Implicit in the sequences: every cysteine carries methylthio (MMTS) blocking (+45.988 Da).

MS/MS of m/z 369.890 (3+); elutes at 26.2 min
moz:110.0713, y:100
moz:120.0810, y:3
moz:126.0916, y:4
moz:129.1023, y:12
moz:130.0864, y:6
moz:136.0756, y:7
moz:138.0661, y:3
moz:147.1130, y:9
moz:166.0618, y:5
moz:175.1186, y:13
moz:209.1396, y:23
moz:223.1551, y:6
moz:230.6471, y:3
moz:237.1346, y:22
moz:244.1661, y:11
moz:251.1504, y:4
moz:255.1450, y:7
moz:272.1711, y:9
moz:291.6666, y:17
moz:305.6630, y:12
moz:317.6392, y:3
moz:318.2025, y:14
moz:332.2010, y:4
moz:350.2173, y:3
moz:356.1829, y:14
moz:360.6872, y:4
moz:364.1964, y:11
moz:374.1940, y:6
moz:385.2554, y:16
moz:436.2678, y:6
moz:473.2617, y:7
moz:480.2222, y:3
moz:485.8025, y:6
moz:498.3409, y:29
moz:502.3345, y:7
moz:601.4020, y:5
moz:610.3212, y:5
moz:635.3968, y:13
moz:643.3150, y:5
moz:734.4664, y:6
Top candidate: HVHVHILPR (99%)
Chemical formula: C51H82N18O10; Explained intensity: 72%; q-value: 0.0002; Species: Rattus norvegicus; Measured neutral mass: 1106.648 Da; Order not shown by the fragments: none
Fragment annotation: 110.07 -> Imm-H, 498.34 -> y4, 209.14 -> a2, 237.13 -> b2, 385.26 -> y3, 356.18 -> b3-H2O, 318.20 -> y5 2+, 635.40 -> y5, 175.12 -> y1, 305.66 -> b5 2+, 272.17 -> y2, 473.26 -> b4, 255.15 -> y2-NH3, 374.19 -> b3, 436.27 -> y7 2+, 734.47 -> y6, 223.16 -> int(HI-CO), 485.80 -> y8 2+, 610.32 -> b5, 251.15 -> int(HI), 350.22 -> int(VHI)

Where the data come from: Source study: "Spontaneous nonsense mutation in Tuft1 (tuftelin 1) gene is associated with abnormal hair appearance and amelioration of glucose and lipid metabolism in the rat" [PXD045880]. The sample under study is from Rattus norvegicus. Experimental condition: strain: BXH6 recombinant inbred; material: liver; genotype: Tuft1 nonsense mutant. Digestion: trypsin. Setup: Orbitrap Exploris 480, HCD.